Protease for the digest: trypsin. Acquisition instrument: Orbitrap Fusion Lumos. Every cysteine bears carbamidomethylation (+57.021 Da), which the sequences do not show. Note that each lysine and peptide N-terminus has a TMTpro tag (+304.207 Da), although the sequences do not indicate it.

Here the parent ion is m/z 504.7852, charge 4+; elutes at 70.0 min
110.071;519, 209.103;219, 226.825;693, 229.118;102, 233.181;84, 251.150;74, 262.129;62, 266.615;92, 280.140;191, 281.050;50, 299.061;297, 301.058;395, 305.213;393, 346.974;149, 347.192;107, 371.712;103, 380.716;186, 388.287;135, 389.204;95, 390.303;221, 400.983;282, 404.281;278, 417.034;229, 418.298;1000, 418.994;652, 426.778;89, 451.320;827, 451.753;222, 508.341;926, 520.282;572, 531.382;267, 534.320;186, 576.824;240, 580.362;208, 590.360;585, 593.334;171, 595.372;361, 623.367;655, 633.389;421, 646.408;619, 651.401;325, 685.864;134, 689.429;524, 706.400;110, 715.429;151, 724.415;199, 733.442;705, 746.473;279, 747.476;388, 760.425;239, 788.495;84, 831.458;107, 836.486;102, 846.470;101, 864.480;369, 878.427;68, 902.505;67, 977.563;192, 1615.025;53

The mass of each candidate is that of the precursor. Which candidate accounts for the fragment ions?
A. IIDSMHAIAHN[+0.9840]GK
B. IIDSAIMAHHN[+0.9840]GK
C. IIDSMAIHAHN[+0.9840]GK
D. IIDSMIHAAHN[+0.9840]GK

IIDSMIHAAHN[+0.9840]GK, option D. Compare the matched b and y ions: 14 for A, 10 for B, 14 for C and 19 for D.

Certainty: 0.99
Peak labels: 110.071 -> imm H; 209.103 -> internal-HA; 229.118 -> internal-ID; 251.150 -> internal-IH; 280.140 -> internal-HAA; 305.213 -> intact tag; 347.192 -> y7+++; 380.716 -> y4++; 390.303 -> a1; 418.298 -> b1; 451.320 -> y1; 451.753 -> y6++; 508.341 -> y2; 520.282 -> y7++; 531.382 -> b2; 576.824 -> y8++; 593.334 -> b8++; 623.367 -> y3; 646.408 -> b3; 685.864 -> y10++; 715.429 -> b4-H2O; 733.442 -> b4; 760.425 -> y4; 831.458 -> y5; 836.486 -> a5; 846.470 -> b5-H2O; 864.480 -> b5; 902.505 -> y6; 977.563 -> b6